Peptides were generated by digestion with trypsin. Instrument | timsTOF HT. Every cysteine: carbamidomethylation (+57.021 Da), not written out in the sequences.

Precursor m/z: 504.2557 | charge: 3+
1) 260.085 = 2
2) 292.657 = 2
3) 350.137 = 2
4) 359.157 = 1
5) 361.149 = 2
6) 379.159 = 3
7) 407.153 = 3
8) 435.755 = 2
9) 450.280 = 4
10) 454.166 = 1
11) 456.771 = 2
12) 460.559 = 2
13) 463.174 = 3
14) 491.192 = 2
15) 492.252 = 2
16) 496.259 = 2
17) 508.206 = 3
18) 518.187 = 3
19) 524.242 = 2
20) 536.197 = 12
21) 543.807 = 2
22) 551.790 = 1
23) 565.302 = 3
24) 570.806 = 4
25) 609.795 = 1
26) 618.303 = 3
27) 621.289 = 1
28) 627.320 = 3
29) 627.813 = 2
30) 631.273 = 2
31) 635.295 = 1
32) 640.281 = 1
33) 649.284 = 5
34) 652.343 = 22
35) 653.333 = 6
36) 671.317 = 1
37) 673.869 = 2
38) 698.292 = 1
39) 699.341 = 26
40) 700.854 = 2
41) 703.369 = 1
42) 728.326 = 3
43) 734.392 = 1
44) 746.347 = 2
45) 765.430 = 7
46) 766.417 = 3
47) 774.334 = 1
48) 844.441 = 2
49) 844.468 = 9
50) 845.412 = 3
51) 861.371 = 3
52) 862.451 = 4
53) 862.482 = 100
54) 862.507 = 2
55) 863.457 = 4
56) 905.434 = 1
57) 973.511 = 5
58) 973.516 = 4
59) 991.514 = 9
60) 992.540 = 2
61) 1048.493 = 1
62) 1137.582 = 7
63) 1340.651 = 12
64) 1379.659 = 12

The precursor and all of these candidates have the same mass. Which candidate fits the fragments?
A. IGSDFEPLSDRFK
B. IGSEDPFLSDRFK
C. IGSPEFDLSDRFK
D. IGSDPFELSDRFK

(A)
Count the b and y ions that match: 12 for A, 8 for B, 8 for C and 8 for D.

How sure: near certain, 99%
Peak annotations:
- 350.137: internal SDF
- 450.280: y3
- 496.259: y8^2+
- 565.302: y4
- 618.303: y10-H2O^2+
- 621.289: a6
- 627.320: y10^2+
- 631.273: b6-H2O
- 649.284: b6
- 652.343: y5
- 699.341: y12^2+
- 728.326: b7-H2O
- 746.347: b7
- 765.430: y6
- 844.468: y7-H2O
- 862.482: y7
- 973.511: y8-H2O
- 991.514: y8
- 1340.651: y11
- 1379.659: y12-H2O